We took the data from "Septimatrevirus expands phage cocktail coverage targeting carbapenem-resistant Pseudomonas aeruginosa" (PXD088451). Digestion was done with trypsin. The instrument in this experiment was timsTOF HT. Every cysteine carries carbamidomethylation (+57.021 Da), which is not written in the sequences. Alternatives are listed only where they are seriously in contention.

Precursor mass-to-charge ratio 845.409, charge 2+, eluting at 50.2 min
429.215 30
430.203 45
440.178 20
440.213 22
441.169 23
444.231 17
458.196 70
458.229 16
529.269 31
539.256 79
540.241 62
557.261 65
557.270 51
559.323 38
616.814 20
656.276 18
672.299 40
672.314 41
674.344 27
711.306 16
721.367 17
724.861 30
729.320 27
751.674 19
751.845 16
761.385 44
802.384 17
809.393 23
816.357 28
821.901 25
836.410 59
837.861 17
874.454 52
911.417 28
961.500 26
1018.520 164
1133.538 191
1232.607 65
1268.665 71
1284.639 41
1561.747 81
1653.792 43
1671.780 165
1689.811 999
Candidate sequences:
1. GANSGAVDGSLSDEAALR: confident, 99%
Modifications: none | Molecular formula: C67H112N22O29 | Calculated mass: 1688.7966 Da | Explained intensity: 76% | Backbone bonds with an ion: 9 of 17 | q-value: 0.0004 | Residues whose order the peaks leave open: G1-A2, N3-A6, E14-R18
Peak assignments: 559.32 (y5), 674.34 (y6), 761.39 (y7), 874.45 (y8), 961.50 (y9), 1018.52 (y10), 1133.54 (y11), 1232.61 (y12), 616.81 (y12++), 1561.75 (y16), 458.20 (b6), 557.27 (b7), 672.30 (b8), 729.32 (b9), 816.36 (b10), 672.31 (y14-NH3++), 441.17 (b6-NH3), 539.26 (b7-H2O), 540.24 (b7-NH3), 711.31 (b9-H2O), 911.42 (b11-H2O), 430.20 (a6), 836.41 (p-H2O++), 1689.81 (p)